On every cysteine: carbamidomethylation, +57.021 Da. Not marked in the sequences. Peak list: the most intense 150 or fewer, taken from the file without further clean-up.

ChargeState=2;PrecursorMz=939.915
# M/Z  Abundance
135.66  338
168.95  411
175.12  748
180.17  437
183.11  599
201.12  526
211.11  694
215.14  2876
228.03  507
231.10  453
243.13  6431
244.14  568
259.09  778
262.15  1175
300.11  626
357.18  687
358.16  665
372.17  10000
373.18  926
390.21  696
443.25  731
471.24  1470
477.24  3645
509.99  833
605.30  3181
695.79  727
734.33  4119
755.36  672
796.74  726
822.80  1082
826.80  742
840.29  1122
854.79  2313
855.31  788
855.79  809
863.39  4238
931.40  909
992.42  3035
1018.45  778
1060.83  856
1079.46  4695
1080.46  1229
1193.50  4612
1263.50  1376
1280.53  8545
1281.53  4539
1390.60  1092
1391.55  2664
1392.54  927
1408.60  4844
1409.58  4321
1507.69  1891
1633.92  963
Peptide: LEEVQSNSEEEQSQSR - 99%
Mods: none | Formula: C73H119N23O35 | Calculated monoisotopic mass: 1877.8239 Da | Source protein: Protein TESPA1 (TESPA1, A2RU30) | Residues: 487-502 | Order not fixed by the main ion series: L1-E2
Annotated peaks: [(175.12, "y1"), (262.15, "y2"), (390.21, "y3"), (477.24, "y4"), (605.30, "y5"), (734.33, "y6"), (863.39, "y7"), (992.42, "y8"), (1079.46, "y9"), (1193.50, "y10"), (1280.53, "y11"), (1408.60, "y12"), (243.13, "b2"), (372.17, "b3"), (471.24, "b4"), (1263.50, "y11-NH3"), (1391.55, "y12-NH3"), (695.79, "y12-H2O²⁺"), (215.14, "a2"), (443.25, "a4"), (931.40, "precursor-NH3²⁺"), (231.10, "int. EE-CO"), (259.09, "int. EE"), (357.18, "int. EVQ"), (358.16, "int. EEV"), (244.14, "b2 M+1"), (373.18, "b3 M+1"), (1080.46, "y9 M+1"), (1281.53, "y11 M+1")]

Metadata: The analysed material came from Homo sapiens. Fragmentation type: HCD.